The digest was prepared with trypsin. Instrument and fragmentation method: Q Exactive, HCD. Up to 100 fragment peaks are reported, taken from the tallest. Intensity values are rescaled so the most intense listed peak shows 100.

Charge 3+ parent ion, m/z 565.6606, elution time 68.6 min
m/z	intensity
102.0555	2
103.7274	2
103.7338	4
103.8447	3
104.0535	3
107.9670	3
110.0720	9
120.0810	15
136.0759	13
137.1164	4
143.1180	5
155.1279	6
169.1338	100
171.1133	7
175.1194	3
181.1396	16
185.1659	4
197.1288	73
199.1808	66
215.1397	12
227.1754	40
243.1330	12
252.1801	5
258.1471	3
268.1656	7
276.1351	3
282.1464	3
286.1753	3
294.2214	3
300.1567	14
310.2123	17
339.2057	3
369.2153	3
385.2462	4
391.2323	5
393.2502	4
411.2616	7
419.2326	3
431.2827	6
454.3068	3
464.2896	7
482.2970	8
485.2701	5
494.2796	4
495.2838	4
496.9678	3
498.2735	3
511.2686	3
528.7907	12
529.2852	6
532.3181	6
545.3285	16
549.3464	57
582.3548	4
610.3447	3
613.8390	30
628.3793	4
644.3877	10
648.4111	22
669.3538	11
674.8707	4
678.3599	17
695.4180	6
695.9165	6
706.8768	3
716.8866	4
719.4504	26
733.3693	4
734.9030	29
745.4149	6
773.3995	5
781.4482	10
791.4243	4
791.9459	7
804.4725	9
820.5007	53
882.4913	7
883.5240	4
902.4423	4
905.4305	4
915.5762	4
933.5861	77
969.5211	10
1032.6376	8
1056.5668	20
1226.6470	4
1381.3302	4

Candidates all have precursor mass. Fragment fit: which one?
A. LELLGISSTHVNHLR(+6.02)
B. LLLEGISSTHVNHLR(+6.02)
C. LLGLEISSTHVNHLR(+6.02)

Final answer: B, LLLEGISSTHVNHLR(+6.02). b and y ions matched in the spectrum: 15 for A, 17 for B and 14 for C.

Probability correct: 99%
Assignments: y1 = 181.1396 | y2 = 294.2214 | y3 = 431.2827 | y4 = 545.3285 | y5 = 644.3877 | y6 = 781.4482 | y6++ = 391.2323 | y7 = 882.4913 | y8 = 969.5211 | y8++ = 485.2701 | y9 = 1056.5668 | y9++ = 528.7907 | y11 = 1226.6470 | y11++ = 613.8390 | y12++ = 678.3599 | y13++ = 734.9030 | b2 = 227.1754 | y12-H2O++ = 669.3538 | a2 = 199.1808 | int(GIS) = 258.1471 | int(LEG-H2O) = 282.1464 | int(LEG) = 300.1567 | imm. E = 102.0555 | imm. H = 110.0720